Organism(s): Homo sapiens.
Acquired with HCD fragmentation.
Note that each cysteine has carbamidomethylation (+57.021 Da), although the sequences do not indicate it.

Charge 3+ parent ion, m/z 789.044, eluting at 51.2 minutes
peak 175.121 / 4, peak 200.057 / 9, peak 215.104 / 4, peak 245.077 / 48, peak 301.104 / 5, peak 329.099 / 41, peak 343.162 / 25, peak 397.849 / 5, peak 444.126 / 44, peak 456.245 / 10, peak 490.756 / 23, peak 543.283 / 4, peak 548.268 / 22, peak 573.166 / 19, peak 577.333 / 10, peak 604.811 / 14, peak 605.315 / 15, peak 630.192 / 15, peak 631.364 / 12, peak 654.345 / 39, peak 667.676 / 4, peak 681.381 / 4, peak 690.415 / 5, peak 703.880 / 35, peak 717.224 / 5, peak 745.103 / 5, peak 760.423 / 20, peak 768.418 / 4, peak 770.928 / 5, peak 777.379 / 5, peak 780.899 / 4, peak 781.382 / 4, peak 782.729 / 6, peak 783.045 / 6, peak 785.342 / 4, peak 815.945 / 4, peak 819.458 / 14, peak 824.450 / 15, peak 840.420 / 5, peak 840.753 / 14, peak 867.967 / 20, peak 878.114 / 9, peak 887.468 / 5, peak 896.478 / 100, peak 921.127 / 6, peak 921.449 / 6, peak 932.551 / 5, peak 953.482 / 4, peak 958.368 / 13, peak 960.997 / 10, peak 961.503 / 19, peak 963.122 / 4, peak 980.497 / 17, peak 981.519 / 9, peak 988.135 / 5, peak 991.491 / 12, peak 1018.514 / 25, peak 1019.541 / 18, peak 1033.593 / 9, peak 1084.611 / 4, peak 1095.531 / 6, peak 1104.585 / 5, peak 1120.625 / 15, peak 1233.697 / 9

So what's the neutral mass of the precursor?
Result 2364.110 Da; calc: (m/z − 1.00728) × 3.

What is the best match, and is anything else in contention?
EAEDEGSQLVVLDPDHPLM(ox)VR (strong)

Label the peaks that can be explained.
- 175.121: y1+
- 245.077: internal ED
- 490.756: y8++
- 548.268: y9++
- 604.811: y10++
- 605.315: y10++ isotope
- 631.364: y5+
- 654.345: y11++
- 703.880: y12++
- 760.423: y13++
- 768.418: y6+
- 783.045: precursor-H2O+++
- 815.945: y14-NH3++
- 824.450: y14++
- 867.967: y15++
- 887.468: y16-H2O++
- 896.478: y16++
- 960.997: y17++
- 961.503: y17++ isotope
- 980.497: y8+
- 1018.514: y18++
- 1095.531: y9+